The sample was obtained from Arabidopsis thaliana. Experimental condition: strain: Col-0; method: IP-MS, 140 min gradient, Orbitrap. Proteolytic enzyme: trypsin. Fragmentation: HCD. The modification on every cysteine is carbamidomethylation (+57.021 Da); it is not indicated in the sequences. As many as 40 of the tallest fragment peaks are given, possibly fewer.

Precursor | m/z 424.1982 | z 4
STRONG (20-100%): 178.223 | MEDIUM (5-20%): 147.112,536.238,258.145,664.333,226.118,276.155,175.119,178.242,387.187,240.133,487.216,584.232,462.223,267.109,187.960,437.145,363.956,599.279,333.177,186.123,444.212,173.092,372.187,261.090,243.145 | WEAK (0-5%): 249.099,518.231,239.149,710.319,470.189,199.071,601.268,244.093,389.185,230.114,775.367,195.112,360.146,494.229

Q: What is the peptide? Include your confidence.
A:
* KNEDNAETQKMEEK, probability 0.99

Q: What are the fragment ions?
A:
* 147.112 = y1+
* 536.238 = y4+
* 258.145 = y2-H2O+
* 664.333 = y5+
* 226.118 = b2-NH3+
* 276.155 = y2+
* 387.187 = y3-H2O+
* 487.216 = b4+
* 584.232 = b5-NH3+
* 372.187 = b3+
* 243.145 = b2+
* 518.231 = y4-H2O+
* 470.189 = b4-NH3+
* 389.185 = internal KME
* 775.367 = y6-NH3+